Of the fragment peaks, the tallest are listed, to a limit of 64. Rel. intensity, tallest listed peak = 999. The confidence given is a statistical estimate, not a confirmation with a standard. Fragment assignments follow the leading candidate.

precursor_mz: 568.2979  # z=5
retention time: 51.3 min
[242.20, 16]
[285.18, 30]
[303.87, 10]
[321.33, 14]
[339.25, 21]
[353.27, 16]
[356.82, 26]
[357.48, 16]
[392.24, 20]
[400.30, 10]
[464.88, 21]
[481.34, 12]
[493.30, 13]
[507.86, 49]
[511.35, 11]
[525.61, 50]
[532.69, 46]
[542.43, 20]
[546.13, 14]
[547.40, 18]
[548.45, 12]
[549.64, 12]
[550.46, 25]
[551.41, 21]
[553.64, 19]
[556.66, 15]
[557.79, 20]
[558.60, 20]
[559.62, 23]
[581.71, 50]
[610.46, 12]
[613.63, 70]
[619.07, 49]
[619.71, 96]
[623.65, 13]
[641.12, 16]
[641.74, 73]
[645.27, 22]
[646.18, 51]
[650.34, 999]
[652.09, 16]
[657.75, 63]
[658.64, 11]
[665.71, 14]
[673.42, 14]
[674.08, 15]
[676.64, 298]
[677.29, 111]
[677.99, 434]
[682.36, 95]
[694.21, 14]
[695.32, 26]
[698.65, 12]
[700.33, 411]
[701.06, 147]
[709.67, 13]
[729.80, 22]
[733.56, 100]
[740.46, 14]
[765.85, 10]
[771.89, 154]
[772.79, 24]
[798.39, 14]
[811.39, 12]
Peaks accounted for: 676.64 = y16+++ | 700.33 = y17+++ | 771.89 = y19+++
Proposed peptides: {"LQFHDVAGDIFHQQC[Propionamide]KRNELVIR": "low"}
Precursor neutral mass: 2836.453 Da

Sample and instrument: Sample from Homo sapiens. Peptides were produced with trypsin as the protease. These are CID spectra acquired on LTQ Orbitrap. Low-resolution MS/MS; allow 0.5 m/z on fragment masses.